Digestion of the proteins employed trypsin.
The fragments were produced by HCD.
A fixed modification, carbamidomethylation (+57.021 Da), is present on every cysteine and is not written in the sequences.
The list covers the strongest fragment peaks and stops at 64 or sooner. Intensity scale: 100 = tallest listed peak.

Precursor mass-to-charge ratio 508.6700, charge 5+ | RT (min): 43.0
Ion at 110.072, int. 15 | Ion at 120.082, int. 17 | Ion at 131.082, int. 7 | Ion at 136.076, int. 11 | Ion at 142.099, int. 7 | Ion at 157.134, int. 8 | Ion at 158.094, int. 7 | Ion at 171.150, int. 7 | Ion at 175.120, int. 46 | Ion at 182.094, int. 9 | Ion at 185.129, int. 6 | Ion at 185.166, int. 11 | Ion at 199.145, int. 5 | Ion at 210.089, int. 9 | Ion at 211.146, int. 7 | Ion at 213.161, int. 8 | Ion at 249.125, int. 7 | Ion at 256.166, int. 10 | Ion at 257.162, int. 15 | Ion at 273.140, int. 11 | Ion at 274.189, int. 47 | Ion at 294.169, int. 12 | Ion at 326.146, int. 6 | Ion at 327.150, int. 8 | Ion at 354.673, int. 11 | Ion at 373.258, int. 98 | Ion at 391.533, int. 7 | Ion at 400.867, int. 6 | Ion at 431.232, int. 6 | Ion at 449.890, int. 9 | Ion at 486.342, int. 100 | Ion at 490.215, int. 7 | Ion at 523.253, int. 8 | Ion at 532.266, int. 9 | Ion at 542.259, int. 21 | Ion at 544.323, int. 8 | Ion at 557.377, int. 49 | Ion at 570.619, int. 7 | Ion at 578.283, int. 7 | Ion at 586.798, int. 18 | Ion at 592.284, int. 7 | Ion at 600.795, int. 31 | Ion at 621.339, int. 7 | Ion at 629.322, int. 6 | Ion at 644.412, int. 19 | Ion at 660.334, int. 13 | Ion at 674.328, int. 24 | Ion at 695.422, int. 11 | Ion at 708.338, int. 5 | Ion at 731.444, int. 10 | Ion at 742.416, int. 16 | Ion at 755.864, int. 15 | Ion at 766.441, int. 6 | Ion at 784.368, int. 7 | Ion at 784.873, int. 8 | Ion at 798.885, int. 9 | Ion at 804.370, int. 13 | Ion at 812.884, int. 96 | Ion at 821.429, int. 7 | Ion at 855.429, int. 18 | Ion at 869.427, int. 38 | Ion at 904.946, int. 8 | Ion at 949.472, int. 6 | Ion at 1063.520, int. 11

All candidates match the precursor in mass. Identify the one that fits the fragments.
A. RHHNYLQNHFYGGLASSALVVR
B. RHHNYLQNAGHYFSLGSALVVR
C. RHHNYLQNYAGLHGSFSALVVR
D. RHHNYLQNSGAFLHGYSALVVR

Result: A, RHHNYLQNHFYGGLASSALVVR. Matched b and y ions stand at 27 for A, 15 for B, 15 for C and 16 for D.

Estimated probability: 0.99
Ion assignments: 110.072 (imm. H) | 120.082 (imm. F) | 136.076 (imm. Y) | 157.134 (LA-28 internal) | 158.094 (y1-17) | 171.150 (VV-28 internal) | 175.120 (y1) | 185.129 (LA internal) | 185.166 (LV-28 internal) | 199.145 (VV internal) | 213.161 (LV internal) | 257.162 (y2-17) | 273.140 (b4^2) | 274.189 (y2) | 294.169 (b2) | 354.673 (b5^2) | 373.258 (y3) | 400.867 (b9^3) | 431.232 (b3) | 449.890 (b10^3) | 486.342 (y4) | 523.253 (b12^3) | 532.266 (b8^2) | 542.259 (b13^3) | 557.377 (y5) | 592.284 (b9-17^2) | 600.795 (b9^2) | 644.412 (y6) | 674.328 (b10^2) | 708.338 (b5) | 731.444 (y7) | 755.864 (b11^2) | 784.368 (b12^2) | 784.873 (b12^2 isotope) | 804.370 (b13-17^2) | 812.884 (b13^2) | 821.429 (b6) | 869.427 (b14^2) | 904.946 (b15^2) | 949.472 (b7) | 1063.520 (b8)